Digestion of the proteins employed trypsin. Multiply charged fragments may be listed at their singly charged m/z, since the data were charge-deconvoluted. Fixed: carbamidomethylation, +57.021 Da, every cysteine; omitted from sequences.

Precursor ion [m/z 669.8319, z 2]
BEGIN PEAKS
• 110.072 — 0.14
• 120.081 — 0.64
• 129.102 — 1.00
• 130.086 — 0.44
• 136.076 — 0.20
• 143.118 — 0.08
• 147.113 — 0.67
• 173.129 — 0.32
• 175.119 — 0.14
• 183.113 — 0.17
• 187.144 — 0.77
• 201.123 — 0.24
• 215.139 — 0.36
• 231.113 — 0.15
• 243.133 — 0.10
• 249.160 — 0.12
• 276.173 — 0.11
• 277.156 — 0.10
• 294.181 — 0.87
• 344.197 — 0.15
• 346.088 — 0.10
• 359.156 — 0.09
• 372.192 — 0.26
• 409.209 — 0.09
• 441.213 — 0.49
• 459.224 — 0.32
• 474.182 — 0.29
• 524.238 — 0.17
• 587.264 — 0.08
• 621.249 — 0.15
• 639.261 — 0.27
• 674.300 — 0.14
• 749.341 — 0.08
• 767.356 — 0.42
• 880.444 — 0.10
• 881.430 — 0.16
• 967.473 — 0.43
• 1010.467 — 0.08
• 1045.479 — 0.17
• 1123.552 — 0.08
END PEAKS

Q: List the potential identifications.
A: (pyro)-QFISIKDDDFK
Posterior probability: 99%

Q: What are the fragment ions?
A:
120.081: immonium F
129.102: y1-H2O
130.086: y1-NH3
147.113: y1
173.129: internal IS-CO
183.113: internal IS-H2O
201.123: internal IS
231.113: a2
276.173: y2-H2O
277.156: y2-NH3
294.181: y2
344.197: a3
346.088: internal DDD
359.156: internal KDD
372.192: b3
409.209: y3
441.213: b4-H2O
459.224: b4
474.182: internal KDDD
524.238: y4
621.249: y5-H2O
639.261: y5
749.341: y6-H2O
767.356: y6
880.444: y7
967.473: y8
1045.479: b9

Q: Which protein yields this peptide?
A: Cyclic GMP-AMP synthase-like receptor (LOC118261912, A0A2H1W736, Spodoptera frugiperda), residues 18 to 28.

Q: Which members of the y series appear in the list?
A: y1, y2, y3, y4, y5, y6, y7 and y8.